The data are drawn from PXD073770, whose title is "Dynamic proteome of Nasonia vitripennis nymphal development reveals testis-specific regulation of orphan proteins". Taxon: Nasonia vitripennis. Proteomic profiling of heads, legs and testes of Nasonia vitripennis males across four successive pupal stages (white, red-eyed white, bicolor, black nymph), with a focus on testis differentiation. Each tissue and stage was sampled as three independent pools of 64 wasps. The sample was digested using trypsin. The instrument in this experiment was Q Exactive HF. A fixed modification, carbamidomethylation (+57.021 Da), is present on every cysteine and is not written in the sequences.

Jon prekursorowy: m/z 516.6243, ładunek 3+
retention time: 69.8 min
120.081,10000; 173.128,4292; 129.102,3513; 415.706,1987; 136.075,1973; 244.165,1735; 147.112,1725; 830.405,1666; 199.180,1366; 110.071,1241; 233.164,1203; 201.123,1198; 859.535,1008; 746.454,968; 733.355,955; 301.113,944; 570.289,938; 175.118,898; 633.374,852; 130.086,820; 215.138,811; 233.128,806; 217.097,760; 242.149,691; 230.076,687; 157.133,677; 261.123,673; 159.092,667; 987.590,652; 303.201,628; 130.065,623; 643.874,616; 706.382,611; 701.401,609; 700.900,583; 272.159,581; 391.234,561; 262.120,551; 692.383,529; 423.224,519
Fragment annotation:
  147.112 y1 +K
  244.165 y2 +P
  391.234 y3 +F
  633.374 y5 +NK
  746.454 y6 +I
  859.535 y7 +I
  987.590 y8 +Q
  643.874 y11++ +DAL
  700.900 y12++ +N
  262.120 b2 +FN
  129.102 y1-H2O
  130.086 y1-NH3
  692.383 b12-H2O++
  301.113 internal NDA
  120.081 Imm-F
  701.401 y12++ 13C
Candidate: FNDALQIINKFPK
How sure: 99%
Mods: none; Theoretical neutral mass: 1546.8508 Da; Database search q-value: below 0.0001; Measured neutral mass: 1546.851 Da; Stretches of unproven order: D3-L5, N9-K10
Likely also present: SIPYFFEK, 2+, precursor 515.77. Ions: b2 201.123, y3 423.224, y4 570.289, y5 733.355, y6 830.405